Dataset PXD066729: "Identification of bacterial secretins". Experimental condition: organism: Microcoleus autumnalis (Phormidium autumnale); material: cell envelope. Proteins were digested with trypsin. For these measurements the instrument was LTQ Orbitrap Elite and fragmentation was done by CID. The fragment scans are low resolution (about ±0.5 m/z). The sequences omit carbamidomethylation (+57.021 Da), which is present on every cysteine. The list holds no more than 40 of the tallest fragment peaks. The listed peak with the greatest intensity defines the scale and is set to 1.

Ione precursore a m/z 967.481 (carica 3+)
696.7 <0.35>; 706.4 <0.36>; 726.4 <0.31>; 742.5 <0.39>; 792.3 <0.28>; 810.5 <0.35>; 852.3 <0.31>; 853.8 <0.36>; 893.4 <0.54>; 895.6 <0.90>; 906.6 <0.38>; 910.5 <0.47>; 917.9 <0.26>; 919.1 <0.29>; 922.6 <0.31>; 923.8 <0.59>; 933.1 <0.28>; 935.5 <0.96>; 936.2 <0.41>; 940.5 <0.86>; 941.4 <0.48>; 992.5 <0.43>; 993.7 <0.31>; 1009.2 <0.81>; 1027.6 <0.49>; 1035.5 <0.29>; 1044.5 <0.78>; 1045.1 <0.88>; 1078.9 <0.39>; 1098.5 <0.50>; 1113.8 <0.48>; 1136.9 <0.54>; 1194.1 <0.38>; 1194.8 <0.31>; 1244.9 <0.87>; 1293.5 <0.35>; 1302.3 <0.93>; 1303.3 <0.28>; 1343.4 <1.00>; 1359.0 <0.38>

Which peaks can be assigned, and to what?
- y6, 742.5
- y8 +PT, 940.5
- y9 +S, 1027.6
- y10 +A, 1098.5
- y18^2, 1009.2
- y19^2 +A, 1044.5
- y21^2 +AL, 1136.9
- y22^2 +D, 1194.1
- y23^2 +T, 1244.9
- y24^2 +D, 1302.3
- y25^2 +I, 1359.0
- b14^2, 706.4
- y19-H2O^2, 1035.5

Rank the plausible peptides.
SPIDTDALAGDLLEYIDASPTPYHAVR (0.99)